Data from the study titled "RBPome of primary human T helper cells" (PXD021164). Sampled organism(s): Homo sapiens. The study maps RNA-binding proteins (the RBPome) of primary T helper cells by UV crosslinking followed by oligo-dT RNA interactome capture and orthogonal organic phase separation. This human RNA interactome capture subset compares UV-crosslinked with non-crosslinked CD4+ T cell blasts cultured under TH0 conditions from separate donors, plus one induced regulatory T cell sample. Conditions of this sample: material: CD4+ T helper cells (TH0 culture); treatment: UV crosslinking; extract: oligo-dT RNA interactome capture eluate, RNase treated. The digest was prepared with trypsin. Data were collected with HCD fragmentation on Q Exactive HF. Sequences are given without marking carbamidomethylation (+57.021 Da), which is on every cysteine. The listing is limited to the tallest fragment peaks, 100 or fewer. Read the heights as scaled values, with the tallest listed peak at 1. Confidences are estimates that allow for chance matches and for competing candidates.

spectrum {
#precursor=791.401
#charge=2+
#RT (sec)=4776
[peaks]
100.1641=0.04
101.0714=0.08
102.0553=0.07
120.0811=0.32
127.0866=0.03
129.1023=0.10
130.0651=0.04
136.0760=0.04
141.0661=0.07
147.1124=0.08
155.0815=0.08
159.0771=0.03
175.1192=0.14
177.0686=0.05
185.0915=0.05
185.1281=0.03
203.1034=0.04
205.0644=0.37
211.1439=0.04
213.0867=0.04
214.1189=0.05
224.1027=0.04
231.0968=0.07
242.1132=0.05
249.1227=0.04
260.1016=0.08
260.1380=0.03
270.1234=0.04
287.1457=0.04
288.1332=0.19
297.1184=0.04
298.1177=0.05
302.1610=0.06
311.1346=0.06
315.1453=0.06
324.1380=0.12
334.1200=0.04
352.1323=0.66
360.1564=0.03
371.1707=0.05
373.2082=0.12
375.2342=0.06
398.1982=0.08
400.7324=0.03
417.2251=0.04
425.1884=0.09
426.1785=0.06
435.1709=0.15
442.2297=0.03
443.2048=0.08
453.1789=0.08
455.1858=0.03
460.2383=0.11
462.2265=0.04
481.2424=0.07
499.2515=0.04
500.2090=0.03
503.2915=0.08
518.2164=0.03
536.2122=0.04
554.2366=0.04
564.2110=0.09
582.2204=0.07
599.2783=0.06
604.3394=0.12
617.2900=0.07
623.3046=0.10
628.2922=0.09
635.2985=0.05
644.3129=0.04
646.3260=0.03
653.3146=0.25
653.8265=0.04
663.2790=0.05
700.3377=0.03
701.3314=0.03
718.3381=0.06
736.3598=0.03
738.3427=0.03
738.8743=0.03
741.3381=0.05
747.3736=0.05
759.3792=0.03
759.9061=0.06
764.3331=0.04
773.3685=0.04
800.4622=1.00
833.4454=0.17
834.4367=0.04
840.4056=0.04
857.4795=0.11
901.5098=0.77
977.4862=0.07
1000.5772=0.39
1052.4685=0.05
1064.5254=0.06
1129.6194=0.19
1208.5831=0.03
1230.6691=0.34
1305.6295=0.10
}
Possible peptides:
  M[+15.9949]GFTEVTPVTGASLR [secure]
Modified residues: oxidation on M1
Molecular formula: C68H112N18O23S
Monoisotopic mass: 1580.7868 Da
Explained intensity: 60%
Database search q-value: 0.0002
From protein: Double-stranded RNA-specific adenosine deaminase (ADAR, P55265)
Taxon: Homo sapiens
Observed mass: 1580.787 Da
Interpreted peaks: 800.4622 y8; 901.5098 y9; 352.1323 b3; 1000.5772 y10; 205.0644 b2; 1230.6691 y12; 120.0811 imm F; 1129.6194 y11; 288.1332 b3-CH4SO; 435.1709 b4-H2O; 175.1192 y1; 604.3394 y6; 324.1380 a3; 564.2110 b5-H2O; 503.2915 y5; 453.1789 b4; 582.2204 b5; 231.0968 int(TE); 617.2900 b6-CH4SO; 141.0661 b2-CH4SO; 102.0553 imm E; 718.3381 b7-CH4SO; 375.2342 y3; 177.0686 a2; 663.2790 b6-H2O; 334.1200 b3-H2O; 213.0867 int(TE-H2O); 764.3331 b7-H2O; 249.1227 int(FT); 203.1034 int(TE-CO); 400.7324 y8 2+; 159.0771 int(TG)